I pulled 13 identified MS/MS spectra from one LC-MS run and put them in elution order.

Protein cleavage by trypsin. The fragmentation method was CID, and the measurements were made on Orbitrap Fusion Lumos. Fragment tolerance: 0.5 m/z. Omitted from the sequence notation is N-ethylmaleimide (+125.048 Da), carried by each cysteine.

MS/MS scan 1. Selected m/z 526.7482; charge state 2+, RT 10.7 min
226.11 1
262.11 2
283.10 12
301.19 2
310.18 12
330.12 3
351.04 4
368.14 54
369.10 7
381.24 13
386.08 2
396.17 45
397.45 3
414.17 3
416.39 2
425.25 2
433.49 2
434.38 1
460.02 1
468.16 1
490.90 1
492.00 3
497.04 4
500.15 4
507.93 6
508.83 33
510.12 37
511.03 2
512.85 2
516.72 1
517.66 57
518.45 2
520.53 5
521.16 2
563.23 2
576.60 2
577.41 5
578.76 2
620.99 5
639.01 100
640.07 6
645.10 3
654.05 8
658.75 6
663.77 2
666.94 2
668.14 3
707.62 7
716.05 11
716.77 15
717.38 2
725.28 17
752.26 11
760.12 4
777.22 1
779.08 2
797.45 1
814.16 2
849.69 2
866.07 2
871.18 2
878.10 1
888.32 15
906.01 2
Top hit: EGNIEEAYK
Assignment confidence: 99%
Fragment annotation:
226.11 1 none
262.11 2 none
283.10 12 b3-H2O
301.19 2 b3
310.18 12 y2
330.12 3 none
351.04 4 none
368.14 54 none
369.10 7 none
381.24 13 y3
386.08 2 a4
396.17 45 b4-H2O
397.45 3 none
414.17 3 b4
416.39 2 none
425.25 2 none
433.49 2 none
434.38 1 none
460.02 1 none
468.16 1 none
490.90 1 none
492.00 3 none
497.04 4 none
500.15 4 none
507.93 6 none
508.83 33 none
510.12 37 y4
511.03 2 y4 13C
512.85 2 none
516.72 1 none
517.66 57 prec-H2O++
518.45 2 none
520.53 5 none
521.16 2 none
563.23 2 none
576.60 2 none
577.41 5 none
578.76 2 none
620.99 5 none
639.01 100 y5
640.07 6 y5 13C
645.10 3 none
654.05 8 b6-H2O
658.75 6 none
663.77 2 none
666.94 2 none
668.14 3 none
707.62 7 none
716.05 11 none
716.77 15 none
717.38 2 none
725.28 17 b7-H2O
752.26 11 y6
760.12 4 none
777.22 1 none
779.08 2 none
797.45 1 none
814.16 2 none
849.69 2 none
866.07 2 none
871.18 2 none
878.10 1 none
888.32 15 b8-H2O
906.01 2 none

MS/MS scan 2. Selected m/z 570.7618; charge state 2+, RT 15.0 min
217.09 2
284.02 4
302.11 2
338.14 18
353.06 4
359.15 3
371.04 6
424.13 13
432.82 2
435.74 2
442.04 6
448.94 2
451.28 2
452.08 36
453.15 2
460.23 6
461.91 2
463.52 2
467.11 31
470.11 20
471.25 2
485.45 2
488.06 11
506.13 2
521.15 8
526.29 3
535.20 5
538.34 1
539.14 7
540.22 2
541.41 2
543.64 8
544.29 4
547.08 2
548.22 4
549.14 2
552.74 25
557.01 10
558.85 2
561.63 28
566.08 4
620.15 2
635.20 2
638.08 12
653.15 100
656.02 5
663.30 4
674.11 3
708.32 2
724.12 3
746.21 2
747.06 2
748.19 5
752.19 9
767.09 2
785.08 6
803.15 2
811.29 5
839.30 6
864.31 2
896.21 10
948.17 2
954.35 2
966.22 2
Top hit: EGDSVSVEYR
Assignment confidence: 99%
Fragment annotation:
217.09 2 none
284.02 4 b3-H2O
302.11 2 none
338.14 18 y2
353.06 4 none
359.15 3 none
371.04 6 b4-H2O
424.13 13 none
432.82 2 none
435.74 2 none
442.04 6 none
448.94 2 none
451.28 2 none
452.08 36 none
453.15 2 none
460.23 6 none
461.91 2 none
463.52 2 none
467.11 31 y3
470.11 20 b5-H2O
471.25 2 b5-H2O 13C
485.45 2 none
488.06 11 b5
506.13 2 y9++
521.15 8 none
526.29 3 none
535.20 5 none
538.34 1 none
539.14 7 none
540.22 2 none
541.41 2 none
543.64 8 none
544.29 4 none
547.08 2 none
548.22 4 y4-H2O
549.14 2 none
552.74 25 none
557.01 10 b6-H2O
558.85 2 none
561.63 28 prec-H2O++
566.08 4 y4
620.15 2 none
635.20 2 none
638.08 12 none
653.15 100 y5
656.02 5 none
663.30 4 none
674.11 3 b7
708.32 2 none
724.12 3 none
746.21 2 none
747.06 2 none
748.19 5 none
752.19 9 y6
767.09 2 none
785.08 6 none
803.15 2 b8
811.29 5 none
839.30 6 y7
864.31 2 none
896.21 10 none
948.17 2 none
954.35 2 none
966.22 2 none

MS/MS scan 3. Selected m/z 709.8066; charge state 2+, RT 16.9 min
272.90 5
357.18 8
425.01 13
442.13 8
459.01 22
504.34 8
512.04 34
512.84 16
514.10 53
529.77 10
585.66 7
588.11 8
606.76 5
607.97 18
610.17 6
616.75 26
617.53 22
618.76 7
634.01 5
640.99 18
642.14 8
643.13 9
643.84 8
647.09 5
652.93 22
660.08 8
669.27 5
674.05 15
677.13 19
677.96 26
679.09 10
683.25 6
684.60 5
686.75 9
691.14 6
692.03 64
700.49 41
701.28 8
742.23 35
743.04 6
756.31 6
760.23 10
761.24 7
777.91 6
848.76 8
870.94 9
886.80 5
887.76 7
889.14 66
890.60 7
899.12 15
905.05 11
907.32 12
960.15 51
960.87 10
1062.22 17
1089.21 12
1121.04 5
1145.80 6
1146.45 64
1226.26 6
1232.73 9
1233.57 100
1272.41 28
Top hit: NASGEAFTESYDK
Assignment confidence: 99%
Fragment annotation:
272.90 5 b3
357.18 8 none
425.01 13 y3
442.13 8 b5-NH3
459.01 22 b5
504.34 8 none
512.04 34 y4
512.84 16 none
514.10 53 none
529.77 10 none
585.66 7 none
588.11 8 none
606.76 5 none
607.97 18 none
610.17 6 none
616.75 26 none
617.53 22 none
618.76 7 none
634.01 5 none
640.99 18 y5
642.14 8 y5 13C
643.13 9 none
643.84 8 none
647.09 5 none
652.93 22 y12++
660.08 8 b7-NH3
669.27 5 none
674.05 15 none
677.13 19 b7
677.96 26 none
679.09 10 none
683.25 6 none
684.60 5 none
686.75 9 none
691.14 6 none
692.03 64 none
700.49 41 prec-H2O++
701.28 8 none
742.23 35 y6
743.04 6 y6 13C
756.31 6 none
760.23 10 b8-H2O
761.24 7 none
777.91 6 none
848.76 8 none
870.94 9 none
886.80 5 none
887.76 7 none
889.14 66 y7
890.60 7 none
899.12 15 none
905.05 11 none
907.32 12 b9
960.15 51 y8
960.87 10 none
1062.22 17 none
1089.21 12 y9
1121.04 5 none
1145.80 6 none
1146.45 64 y10
1226.26 6 none
1232.73 9 none
1233.57 100 y11
1272.41 28 b12

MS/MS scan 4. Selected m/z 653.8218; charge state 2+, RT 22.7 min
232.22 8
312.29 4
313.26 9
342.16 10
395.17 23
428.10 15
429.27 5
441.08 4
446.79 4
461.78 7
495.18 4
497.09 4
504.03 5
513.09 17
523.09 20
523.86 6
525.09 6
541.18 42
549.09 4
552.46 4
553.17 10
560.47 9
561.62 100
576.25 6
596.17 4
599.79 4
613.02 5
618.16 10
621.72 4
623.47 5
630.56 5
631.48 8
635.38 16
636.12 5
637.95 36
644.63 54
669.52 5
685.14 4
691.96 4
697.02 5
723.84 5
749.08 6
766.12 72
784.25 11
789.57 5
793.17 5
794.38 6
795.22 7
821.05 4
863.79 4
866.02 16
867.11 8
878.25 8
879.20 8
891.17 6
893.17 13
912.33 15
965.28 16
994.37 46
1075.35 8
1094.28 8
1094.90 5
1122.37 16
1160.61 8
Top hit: AIQDIQDQYGR
Assignment confidence: 99%
Fragment annotation:
232.22 8 none
312.29 4 none
313.26 9 b3
342.16 10 none
395.17 23 y3
428.10 15 b4
429.27 5 b4 13C
441.08 4 none
446.79 4 none
461.78 7 none
495.18 4 none
497.09 4 none
504.03 5 none
513.09 17 none
523.09 20 y4
523.86 6 none
525.09 6 none
541.18 42 b5
549.09 4 none
552.46 4 none
553.17 10 none
560.47 9 none
561.62 100 y9++
576.25 6 none
596.17 4 none
599.79 4 none
613.02 5 none
618.16 10 y10++
621.72 4 none
623.47 5 none
630.56 5 none
631.48 8 none
635.38 16 none
636.12 5 none
637.95 36 none
644.63 54 prec-H2O++
669.52 5 none
685.14 4 none
691.96 4 none
697.02 5 none
723.84 5 none
749.08 6 none
766.12 72 y6
784.25 11 b7
789.57 5 none
793.17 5 none
794.38 6 none
795.22 7 none
821.05 4 none
863.79 4 none
866.02 16 none
867.11 8 none
878.25 8 none
879.20 8 y7
891.17 6 none
893.17 13 none
912.33 15 b8
965.28 16 none
994.37 46 y8
1075.35 8 b9
1094.28 8 none
1094.90 5 none
1122.37 16 y9
1160.61 8 none

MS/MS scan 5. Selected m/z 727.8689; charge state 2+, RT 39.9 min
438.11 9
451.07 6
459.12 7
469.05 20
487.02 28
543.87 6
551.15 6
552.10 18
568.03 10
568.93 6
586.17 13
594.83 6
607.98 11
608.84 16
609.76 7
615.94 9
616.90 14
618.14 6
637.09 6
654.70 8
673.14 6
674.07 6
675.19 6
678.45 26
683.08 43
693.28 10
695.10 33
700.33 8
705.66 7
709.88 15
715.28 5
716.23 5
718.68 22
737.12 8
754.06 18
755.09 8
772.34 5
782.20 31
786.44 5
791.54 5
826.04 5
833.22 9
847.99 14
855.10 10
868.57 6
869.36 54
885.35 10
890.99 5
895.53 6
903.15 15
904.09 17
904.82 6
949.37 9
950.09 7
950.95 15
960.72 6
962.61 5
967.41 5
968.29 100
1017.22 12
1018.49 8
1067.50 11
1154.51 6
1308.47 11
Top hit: VSNSVVSVMNYQK
Assignment confidence: 99%
Fragment annotation:
438.11 9 y3
451.07 6 none
459.12 7 a5
469.05 20 b5-H2O
487.02 28 b5
543.87 6 none
551.15 6 none
552.10 18 y4
568.03 10 b6-H2O
568.93 6 none
586.17 13 b6
594.83 6 none
607.98 11 none
608.84 16 none
609.76 7 none
615.94 9 none
616.90 14 none
618.14 6 none
637.09 6 none
654.70 8 none
673.14 6 b7
674.07 6 none
675.19 6 none
678.45 26 y12++
683.08 43 y5
693.28 10 none
695.10 33 none
700.33 8 none
705.66 7 none
709.88 15 none
715.28 5 none
716.23 5 none
718.68 22 prec-H2O++
737.12 8 none
754.06 18 none
755.09 8 none
772.34 5 b8
782.20 31 y6
786.44 5 none
791.54 5 none
826.04 5 none
833.22 9 none
847.99 14 none
855.10 10 none
868.57 6 none
869.36 54 y7
885.35 10 b9-H2O
890.99 5 none
895.53 6 none
903.15 15 b9
904.09 17 none
904.82 6 none
949.37 9 none
950.09 7 none
950.95 15 none
960.72 6 none
962.61 5 none
967.41 5 none
968.29 100 y8
1017.22 12 b10
1018.49 8 none
1067.50 11 y9
1154.51 6 y10
1308.47 11 b12

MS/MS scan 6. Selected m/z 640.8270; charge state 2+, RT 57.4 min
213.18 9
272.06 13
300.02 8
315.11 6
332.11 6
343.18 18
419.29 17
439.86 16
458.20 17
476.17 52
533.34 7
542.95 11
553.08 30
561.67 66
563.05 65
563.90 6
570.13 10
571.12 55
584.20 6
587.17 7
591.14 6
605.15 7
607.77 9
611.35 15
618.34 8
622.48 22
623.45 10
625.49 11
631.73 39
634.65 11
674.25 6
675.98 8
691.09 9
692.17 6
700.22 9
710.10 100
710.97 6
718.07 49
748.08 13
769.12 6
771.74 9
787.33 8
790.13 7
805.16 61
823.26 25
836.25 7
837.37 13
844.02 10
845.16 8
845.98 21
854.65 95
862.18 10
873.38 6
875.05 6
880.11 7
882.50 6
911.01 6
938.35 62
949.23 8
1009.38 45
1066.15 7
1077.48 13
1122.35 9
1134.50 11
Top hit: SALADIFSGSQGK
Assignment confidence: 99%
Fragment annotation:
213.18 9 none
272.06 13 b3
300.02 8 none
315.11 6 none
332.11 6 y3
343.18 18 b4
419.29 17 y4
439.86 16 none
458.20 17 b5
476.17 52 y5
533.34 7 none
542.95 11 none
553.08 30 none
561.67 66 y11++
563.05 65 y6
563.90 6 y6 13C
570.13 10 none
571.12 55 b6
584.20 6 none
587.17 7 none
591.14 6 none
605.15 7 none
607.77 9 none
611.35 15 none
618.34 8 none
622.48 22 none
623.45 10 none
625.49 11 none
631.73 39 prec-H2O++
634.65 11 none
674.25 6 none
675.98 8 none
691.09 9 none
692.17 6 none
700.22 9 b7-H2O
710.10 100 y7
710.97 6 y7 13C
718.07 49 b7
748.08 13 none
769.12 6 none
771.74 9 none
787.33 8 b8-H2O
790.13 7 none
805.16 61 b8
823.26 25 y8
836.25 7 none
837.37 13 none
844.02 10 none
845.16 8 none
845.98 21 none
854.65 95 none
862.18 10 b9
873.38 6 none
875.05 6 none
880.11 7 none
882.50 6 none
911.01 6 none
938.35 62 y9
949.23 8 b10
1009.38 45 y10
1066.15 7 none
1077.48 13 b11
1122.35 9 y11
1134.50 11 b12

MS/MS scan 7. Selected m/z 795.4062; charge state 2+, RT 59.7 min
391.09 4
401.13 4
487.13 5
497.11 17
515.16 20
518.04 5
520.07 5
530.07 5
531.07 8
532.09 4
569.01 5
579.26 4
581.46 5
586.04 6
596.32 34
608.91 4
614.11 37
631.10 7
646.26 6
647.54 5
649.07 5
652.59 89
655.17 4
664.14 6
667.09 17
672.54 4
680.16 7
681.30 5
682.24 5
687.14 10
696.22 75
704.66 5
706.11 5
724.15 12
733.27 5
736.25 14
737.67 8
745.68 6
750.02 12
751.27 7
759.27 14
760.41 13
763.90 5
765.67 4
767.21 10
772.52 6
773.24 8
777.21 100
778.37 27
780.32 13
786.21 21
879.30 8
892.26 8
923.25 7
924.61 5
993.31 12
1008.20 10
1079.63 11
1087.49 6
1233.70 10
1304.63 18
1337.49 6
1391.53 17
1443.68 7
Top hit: VVSPQAEVIFEDEK
Assignment confidence: 99%
Fragment annotation:
391.09 4 y3
401.13 4 none
487.13 5 none
497.11 17 none
515.16 20 none
518.04 5 none
520.07 5 y4
530.07 5 none
531.07 8 none
532.09 4 none
569.01 5 none
579.26 4 none
581.46 5 none
586.04 6 none
596.32 34 none
608.91 4 none
614.11 37 none
631.10 7 none
646.26 6 none
647.54 5 none
649.07 5 none
652.59 89 y11++
655.17 4 none
664.14 6 none
667.09 17 y5
672.54 4 none
680.16 7 none
681.30 5 none
682.24 5 none
687.14 10 none
696.22 75 y12++
704.66 5 none
706.11 5 none
724.15 12 none
733.27 5 none
736.25 14 none
737.67 8 none
745.68 6 none
750.02 12 none
751.27 7 none
759.27 14 none
760.41 13 none
763.90 5 none
765.67 4 none
767.21 10 none
772.52 6 none
773.24 8 none
777.21 100 none
778.37 27 none
780.32 13 y6
786.21 21 prec-H2O++
879.30 8 y7
892.26 8 none
923.25 7 b9
924.61 5 none
993.31 12 none
1008.20 10 y8
1079.63 11 y9
1087.49 6 none
1233.70 10 none
1304.63 18 y11
1337.49 6 none
1391.53 17 y12
1443.68 7 b13

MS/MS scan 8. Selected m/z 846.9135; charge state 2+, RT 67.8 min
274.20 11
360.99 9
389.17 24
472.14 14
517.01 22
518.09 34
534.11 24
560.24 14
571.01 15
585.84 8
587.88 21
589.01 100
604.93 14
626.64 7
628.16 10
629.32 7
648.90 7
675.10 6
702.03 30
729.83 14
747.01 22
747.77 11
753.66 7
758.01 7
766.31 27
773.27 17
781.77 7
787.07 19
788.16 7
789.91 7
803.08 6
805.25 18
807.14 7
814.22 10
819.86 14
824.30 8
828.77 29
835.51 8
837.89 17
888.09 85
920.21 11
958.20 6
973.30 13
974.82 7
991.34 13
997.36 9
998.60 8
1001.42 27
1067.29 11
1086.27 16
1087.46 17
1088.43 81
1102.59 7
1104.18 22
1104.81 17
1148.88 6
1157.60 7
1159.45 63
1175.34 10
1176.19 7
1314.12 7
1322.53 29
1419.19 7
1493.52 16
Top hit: AQGNYASIDAIAEDVR
Assignment confidence: 99%
Fragment annotation:
274.20 11 y2
360.99 9 none
389.17 24 y3
472.14 14 none
517.01 22 b5-NH3
518.09 34 y4
534.11 24 b5
560.24 14 none
571.01 15 none
585.84 8 none
587.88 21 none
589.01 100 y5
604.93 14 none
626.64 7 none
628.16 10 none
629.32 7 none
648.90 7 none
675.10 6 b7-NH3
702.03 30 none
729.83 14 none
747.01 22 none
747.77 11 none
753.66 7 none
758.01 7 none
766.31 27 none
773.27 17 y7
781.77 7 none
787.07 19 none
788.16 7 none
789.91 7 none
803.08 6 none
805.25 18 b8
807.14 7 none
814.22 10 none
819.86 14 none
824.30 8 none
828.77 29 none
835.51 8 none
837.89 17 prec-H2O++
888.09 85 y8
920.21 11 b9
958.20 6 none
973.30 13 b10-H2O
974.82 7 none
991.34 13 b10
997.36 9 none
998.60 8 none
1001.42 27 y9
1067.29 11 none
1086.27 16 none
1087.46 17 b11-NH3
1088.43 81 y10
1102.59 7 none
1104.18 22 none
1104.81 17 none
1148.88 6 none
1157.60 7 none
1159.45 63 y11
1175.34 10 b12
1176.19 7 b12 13C
1314.12 7 none
1322.53 29 y12
1419.19 7 none
1493.52 16 y14

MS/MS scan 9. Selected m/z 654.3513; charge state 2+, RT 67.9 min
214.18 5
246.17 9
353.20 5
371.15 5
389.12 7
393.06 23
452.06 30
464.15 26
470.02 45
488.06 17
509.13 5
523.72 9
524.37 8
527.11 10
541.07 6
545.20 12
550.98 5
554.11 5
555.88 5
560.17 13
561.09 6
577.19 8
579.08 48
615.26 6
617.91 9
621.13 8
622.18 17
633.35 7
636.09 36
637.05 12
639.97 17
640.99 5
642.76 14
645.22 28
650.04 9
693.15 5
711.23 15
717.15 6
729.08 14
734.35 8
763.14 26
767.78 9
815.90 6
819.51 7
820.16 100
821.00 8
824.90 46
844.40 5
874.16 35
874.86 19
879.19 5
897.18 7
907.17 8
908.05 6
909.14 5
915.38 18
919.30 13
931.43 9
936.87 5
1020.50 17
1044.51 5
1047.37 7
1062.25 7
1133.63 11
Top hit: STVTVGLADAFAR
Assignment confidence: 99%
Fragment annotation:
214.18 5 none
246.17 9 y2
353.20 5 none
371.15 5 b4-H2O
389.12 7 b4
393.06 23 y3
452.06 30 none
464.15 26 y4
470.02 45 b5-H2O
488.06 17 b5
509.13 5 none
523.72 9 none
524.37 8 none
527.11 10 b6-H2O
541.07 6 none
545.20 12 b6
550.98 5 none
554.11 5 none
555.88 5 none
560.17 13 y11++
561.09 6 none
577.19 8 none
579.08 48 y5
615.26 6 none
617.91 9 none
621.13 8 none
622.18 17 none
633.35 7 none
636.09 36 none
637.05 12 none
639.97 17 none
640.99 5 none
642.76 14 none
645.22 28 prec-H2O++
650.04 9 y6
693.15 5 none
711.23 15 b8-H2O
717.15 6 none
729.08 14 b8
734.35 8 none
763.14 26 y7
767.78 9 none
815.90 6 none
819.51 7 none
820.16 100 y8
821.00 8 y8 13C
824.90 46 none
844.40 5 b9
874.16 35 none
874.86 19 none
879.19 5 none
897.18 7 b10-H2O
907.17 8 none
908.05 6 none
909.14 5 none
915.38 18 b10
919.30 13 y9
931.43 9 none
936.87 5 none
1020.50 17 y10
1044.51 5 b11-H2O
1047.37 7 none
1062.25 7 b11
1133.63 11 b12

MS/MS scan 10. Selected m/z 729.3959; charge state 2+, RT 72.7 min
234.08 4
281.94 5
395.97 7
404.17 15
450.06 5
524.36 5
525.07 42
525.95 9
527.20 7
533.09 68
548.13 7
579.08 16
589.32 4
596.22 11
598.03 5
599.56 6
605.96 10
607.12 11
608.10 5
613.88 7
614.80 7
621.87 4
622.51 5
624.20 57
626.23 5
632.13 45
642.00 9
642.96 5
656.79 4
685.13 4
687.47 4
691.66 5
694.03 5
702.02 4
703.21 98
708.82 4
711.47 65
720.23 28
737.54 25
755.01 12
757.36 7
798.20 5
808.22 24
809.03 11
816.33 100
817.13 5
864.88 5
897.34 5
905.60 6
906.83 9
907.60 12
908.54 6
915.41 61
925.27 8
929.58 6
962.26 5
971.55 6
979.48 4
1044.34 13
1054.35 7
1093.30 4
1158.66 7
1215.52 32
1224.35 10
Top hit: EIGNEVLAVEGLSK
Assignment confidence: 99%
Fragment annotation:
234.08 4 y2
281.94 5 b3-H2O
395.97 7 b4-H2O
404.17 15 y4
450.06 5 none
524.36 5 none
525.07 42 b5-H2O
525.95 9 none
527.20 7 none
533.09 68 y5
548.13 7 none
579.08 16 none
589.32 4 none
596.22 11 none
598.03 5 none
599.56 6 none
605.96 10 none
607.12 11 none
608.10 5 none
613.88 7 none
614.80 7 none
621.87 4 none
622.51 5 none
624.20 57 b6-H2O
626.23 5 none
632.13 45 y6
642.00 9 b6
642.96 5 b6 13C
656.79 4 none
685.13 4 y7-H2O
687.47 4 none
691.66 5 none
694.03 5 none
702.02 4 none
703.21 98 y7
708.82 4 none
711.47 65 none
720.23 28 prec-H2O++
737.54 25 none
755.01 12 none
757.36 7 none
798.20 5 none
808.22 24 b8-H2O
809.03 11 b8-H2O 13C
816.33 100 y8
817.13 5 y8 13C
864.88 5 none
897.34 5 none
905.60 6 none
906.83 9 none
907.60 12 none
908.54 6 none
915.41 61 y9
925.27 8 b9
929.58 6 none
962.26 5 none
971.55 6 none
979.48 4 none
1044.34 13 y10
1054.35 7 b10
1093.30 4 b11-H2O
1158.66 7 none
1215.52 32 y12
1224.35 10 b12

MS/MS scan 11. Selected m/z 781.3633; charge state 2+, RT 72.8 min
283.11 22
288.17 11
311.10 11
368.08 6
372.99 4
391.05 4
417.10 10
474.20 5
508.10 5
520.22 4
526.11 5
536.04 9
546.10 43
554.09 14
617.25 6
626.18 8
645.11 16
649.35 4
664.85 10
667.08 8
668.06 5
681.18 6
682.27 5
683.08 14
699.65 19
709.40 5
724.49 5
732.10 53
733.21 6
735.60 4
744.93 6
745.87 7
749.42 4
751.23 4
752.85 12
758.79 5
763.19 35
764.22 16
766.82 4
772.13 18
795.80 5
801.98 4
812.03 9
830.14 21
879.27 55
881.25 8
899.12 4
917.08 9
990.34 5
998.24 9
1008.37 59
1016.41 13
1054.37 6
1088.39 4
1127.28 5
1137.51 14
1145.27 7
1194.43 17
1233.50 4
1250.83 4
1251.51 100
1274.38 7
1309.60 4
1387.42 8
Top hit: YFGGEEFSVEEIR
Assignment confidence: 99%
Fragment annotation:
283.11 22 a2
288.17 11 y2
311.10 11 b2
368.08 6 b3
372.99 4 none
391.05 4 none
417.10 10 y3
474.20 5 none
508.10 5 none
520.22 4 none
526.11 5 a5
536.04 9 b5-H2O
546.10 43 y4
554.09 14 b5
617.25 6 none
626.18 8 y11++
645.11 16 y5
649.35 4 none
664.85 10 none
667.08 8 none
668.06 5 none
681.18 6 none
682.27 5 none
683.08 14 b6
699.65 19 y12++
709.40 5 none
724.49 5 none
732.10 53 y6
733.21 6 y6 13C
735.60 4 none
744.93 6 none
745.87 7 none
749.42 4 none
751.23 4 none
752.85 12 none
758.79 5 none
763.19 35 none
764.22 16 none
766.82 4 none
772.13 18 prec-H2O++
795.80 5 none
801.98 4 none
812.03 9 b7-H2O
830.14 21 b7
879.27 55 y7
881.25 8 none
899.12 4 b8-H2O
917.08 9 b8
990.34 5 y8-H2O
998.24 9 b9-H2O
1008.37 59 y8
1016.41 13 b9
1054.37 6 none
1088.39 4 none
1127.28 5 b10-H2O
1137.51 14 y9
1145.27 7 b10
1194.43 17 y10
1233.50 4 y11-H2O
1250.83 4 none
1251.51 100 y11
1274.38 7 b11
1309.60 4 none
1387.42 8 b12

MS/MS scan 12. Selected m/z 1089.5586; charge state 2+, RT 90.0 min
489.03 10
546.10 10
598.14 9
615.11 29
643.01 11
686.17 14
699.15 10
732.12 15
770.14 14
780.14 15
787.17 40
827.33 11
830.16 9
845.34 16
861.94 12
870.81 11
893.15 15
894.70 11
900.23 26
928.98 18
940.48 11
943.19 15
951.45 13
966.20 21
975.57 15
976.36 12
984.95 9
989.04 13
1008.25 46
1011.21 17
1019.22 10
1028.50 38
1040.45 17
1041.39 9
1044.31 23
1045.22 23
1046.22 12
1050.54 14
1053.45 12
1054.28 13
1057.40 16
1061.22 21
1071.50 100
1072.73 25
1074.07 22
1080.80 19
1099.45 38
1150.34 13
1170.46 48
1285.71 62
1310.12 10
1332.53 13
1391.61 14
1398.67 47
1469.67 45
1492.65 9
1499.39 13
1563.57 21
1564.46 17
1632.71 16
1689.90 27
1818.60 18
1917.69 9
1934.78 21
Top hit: YPVEGYALDAAQLTASGVQPK
Assignment confidence: 99%
Fragment annotation:
489.03 10 b4
546.10 10 b5
598.14 9 y6-NH3
615.11 29 y6
643.01 11 none
686.17 14 y7
699.15 10 none
732.12 15 none
770.14 14 y8-NH3
780.14 15 b7
787.17 40 y8
827.33 11 none
830.16 9 none
845.34 16 y17++
861.94 12 none
870.81 11 none
893.15 15 b8
894.70 11 none
900.23 26 y9
928.98 18 none
940.48 11 none
943.19 15 none
951.45 13 none
966.20 21 none
975.57 15 none
976.36 12 none
984.95 9 none
989.04 13 none
1008.25 46 b9
1011.21 17 none
1019.22 10 none
1028.50 38 y10
1040.45 17 none
1041.39 9 none
1044.31 23 none
1045.22 23 none
1046.22 12 none
1050.54 14 none
1053.45 12 none
1054.28 13 none
1057.40 16 none
1061.22 21 b10-H2O
1071.50 100 none
1072.73 25 none
1074.07 22 none
1080.80 19 none
1099.45 38 y11
1150.34 13 b11
1170.46 48 y12
1285.71 62 y13
1310.12 10 none
1332.53 13 none
1391.61 14 b13
1398.67 47 y14
1469.67 45 y15
1492.65 9 b14
1499.39 13 none
1563.57 21 b15
1564.46 17 b15 13C
1632.71 16 y16
1689.90 27 y17
1818.60 18 y18
1917.69 9 y19 or b19-NH3
1934.78 21 b19

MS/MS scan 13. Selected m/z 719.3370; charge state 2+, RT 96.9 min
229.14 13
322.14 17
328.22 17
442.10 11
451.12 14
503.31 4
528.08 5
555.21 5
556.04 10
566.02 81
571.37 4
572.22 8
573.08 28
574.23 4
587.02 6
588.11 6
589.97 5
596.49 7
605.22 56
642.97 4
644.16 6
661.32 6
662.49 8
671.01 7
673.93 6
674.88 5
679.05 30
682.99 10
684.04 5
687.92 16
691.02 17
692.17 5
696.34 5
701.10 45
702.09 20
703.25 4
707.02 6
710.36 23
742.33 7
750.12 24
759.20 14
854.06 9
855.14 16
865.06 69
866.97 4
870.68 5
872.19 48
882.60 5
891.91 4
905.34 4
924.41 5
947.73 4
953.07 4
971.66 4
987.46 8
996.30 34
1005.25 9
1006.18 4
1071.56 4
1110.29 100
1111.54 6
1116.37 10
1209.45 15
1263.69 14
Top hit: DLVNMDAIDEFR
Assignment confidence: 99%
Fragment annotation:
229.14 13 b2
322.14 17 y2
328.22 17 b3
442.10 11 b4
451.12 14 y3
503.31 4 none
528.08 5 none
555.21 5 b5-H2O
556.04 10 b5-NH3
566.02 81 y4
571.37 4 none
572.22 8 none
573.08 28 b5
574.23 4 b5 13C
587.02 6 none
588.11 6 none
589.97 5 none
596.49 7 none
605.22 56 y10++
642.97 4 none
644.16 6 none
661.32 6 y5-H2O
662.49 8 none
671.01 7 b6-NH3
673.93 6 none
674.88 5 none
679.05 30 y5
682.99 10 none
684.04 5 none
687.92 16 b6
691.02 17 none
692.17 5 none
696.34 5 none
701.10 45 none
702.09 20 none
703.25 4 none
707.02 6 none
710.36 23 prec-H2O++
742.33 7 none
750.12 24 y6
759.20 14 b7
854.06 9 none
855.14 16 b8-NH3
865.06 69 y7
866.97 4 none
870.68 5 none
872.19 48 b8
882.60 5 none
891.91 4 none
905.34 4 none
924.41 5 none
947.73 4 none
953.07 4 none
971.66 4 none
987.46 8 b9
996.30 34 y8
1005.25 9 none
1006.18 4 none
1071.56 4 none
1110.29 100 y9
1111.54 6 none
1116.37 10 b10
1209.45 15 y10
1263.69 14 none